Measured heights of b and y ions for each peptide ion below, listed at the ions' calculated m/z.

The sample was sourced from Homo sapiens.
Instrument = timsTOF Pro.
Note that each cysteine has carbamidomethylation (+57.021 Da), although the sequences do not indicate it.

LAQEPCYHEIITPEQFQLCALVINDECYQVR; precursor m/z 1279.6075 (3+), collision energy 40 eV
402.2459 / 61 (y3), 442.2296 / 41 (b4), 725.3399 / 10 (y5), 854.3825 / 75 (y6), 940.9533 / 61 (y15++)
969.4095 / 67 (y7), 1014.4875 / 33 (y16++), 1083.4524 / 37 (y8), 1099.5330 / 51 (b18++), 1179.5483 / 43 (b19++)
1191.5645 / 70 (y19++), 1196.5365 / 100 (y9), 1215.0669 / 10 (b20++), 1241.5619 / 25 (b10), 1242.0884 / 25 (y20++)
1271.6089 / 50 (b21++), 1295.6049 / 70 (y10), 1298.6304 / 23 (y21++), 1321.1431 / 49 (b22++), 1354.6460 / 32 (b11)
1377.6852 / 45 (b23++), 1408.6890 / 11 (y11), 1434.7065 / 54 (b24++), 1455.6937 / 22 (b12)

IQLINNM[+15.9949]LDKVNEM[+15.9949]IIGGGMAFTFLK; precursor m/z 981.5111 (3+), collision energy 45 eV
242.1499 / 61 (b2), 355.2340 / 69 (b3), 407.2653 / 47 (y3), 468.3181 / 82 (b4), 508.3130 / 100 (y4)
571.3074 / 49 (y11++), 582.3610 / 19 (b5), 600.3263 / 51 (b10++), 649.8605 / 52 (b11++), 655.3813 / 41 (y5)
696.4039 / 48 (b6), 701.3671 / 56 (y13++), 706.8820 / 35 (b12++), 726.4185 / 40 (y6), 771.4033 / 39 (b13++)
844.9210 / 23 (b14++), 857.4590 / 30 (y7), 872.4440 / 60 (y16++), 901.4630 / 47 (b15++), 914.4804 / 66 (y8)
956.5234 / 27 (b8), 958.0050 / 26 (b16++), 971.5019 / 27 (y9), 994.0050 / 55 (y18++), 1028.5233 / 75 (y10)
1050.5470 / 41 (y19++), 1071.5503 / 20 (b9), 1124.0647 / 53 (y20++), 1141.6074 / 69 (y11), 1181.0862 / 21 (y21++)
1238.1077 / 22 (y22++), 1254.6915 / 38 (y12), 1268.6340 / 47 (b23++), 1294.6497 / 34 (y23++), 1298.7137 / 27 (b11)
1351.1918 / 30 (y24++), 1401.7269 / 10 (y13), 1541.7992 / 40 (b13)

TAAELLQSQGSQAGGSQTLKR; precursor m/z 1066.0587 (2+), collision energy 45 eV
244.1292 / 93 (b3), 373.1718 / 39 (b4), 486.2558 / 54 (b5), 517.3456 / 36 (y4), 599.3399 / 10 (b6)
645.4042 / 10 (y5), 727.3985 / 100 (b7), 732.4363 / 43 (y6), 789.4577 / 32 (y7), 814.4305 / 48 (b8)
846.4792 / 27 (y8), 917.5163 / 23 (y9), 942.4891 / 12 (b9), 1045.5748 / 11 (y10), 1132.6069 / 35 (y11)
1189.6284 / 50 (y12), 1285.6383 / 94 (b13), 1317.6870 / 52 (y13), 1404.7190 / 50 (y14), 1532.7776 / 26 (y15)